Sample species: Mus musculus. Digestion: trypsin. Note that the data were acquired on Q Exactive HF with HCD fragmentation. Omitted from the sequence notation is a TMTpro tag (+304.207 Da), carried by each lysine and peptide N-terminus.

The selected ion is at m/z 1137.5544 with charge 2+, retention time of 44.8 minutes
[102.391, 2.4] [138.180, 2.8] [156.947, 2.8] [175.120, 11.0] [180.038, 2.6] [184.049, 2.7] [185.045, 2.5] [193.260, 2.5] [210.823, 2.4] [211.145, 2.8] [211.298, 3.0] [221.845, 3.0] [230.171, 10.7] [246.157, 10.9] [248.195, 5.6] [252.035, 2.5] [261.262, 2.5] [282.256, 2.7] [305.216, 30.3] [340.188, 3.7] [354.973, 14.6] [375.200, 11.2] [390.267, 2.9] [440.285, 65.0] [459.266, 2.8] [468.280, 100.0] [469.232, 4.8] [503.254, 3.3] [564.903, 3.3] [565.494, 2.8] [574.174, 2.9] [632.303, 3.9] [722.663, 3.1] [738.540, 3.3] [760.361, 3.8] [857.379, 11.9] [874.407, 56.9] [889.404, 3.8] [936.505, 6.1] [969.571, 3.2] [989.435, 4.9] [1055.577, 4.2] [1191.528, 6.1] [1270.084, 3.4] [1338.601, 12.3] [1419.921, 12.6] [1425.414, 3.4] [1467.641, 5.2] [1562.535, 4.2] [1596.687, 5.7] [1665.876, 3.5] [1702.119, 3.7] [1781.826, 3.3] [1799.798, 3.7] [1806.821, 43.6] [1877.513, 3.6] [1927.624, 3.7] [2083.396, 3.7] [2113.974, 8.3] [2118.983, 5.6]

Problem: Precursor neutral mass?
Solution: Taking the proton mass 1.00728 off the m/z and then multiplying by 2 gives 2273.094 Da.

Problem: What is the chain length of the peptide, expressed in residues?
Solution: Residues: 16.

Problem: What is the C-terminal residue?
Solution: Arginine (R).

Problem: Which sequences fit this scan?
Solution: YPLEEFTTDNQQEEAR
Certainty: 99%
Not ruled out: none found

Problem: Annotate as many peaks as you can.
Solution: 175.120 = y1 +R | 246.157 = y2 +A | 375.200 = y3 +E | 632.303 = y5 +QE | 760.361 = y6 +Q | 874.407 = y7 +N | 989.435 = y8 +D | 1191.528 = y10 +TT | 1338.601 = y11 +F | 1467.641 = y12 +E | 1596.687 = y13 +E | 1806.821 = y15 +PL | 468.280 = b1 +Y | 936.505 = b5 | 857.379 = y7-NH3 | 440.285 = a1 | 211.145 = internal-PL | 340.188 = internal-PLE | 469.232 = internal-PLEE | 305.216 = intact tag

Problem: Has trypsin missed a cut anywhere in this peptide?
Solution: Missed cleavages: none.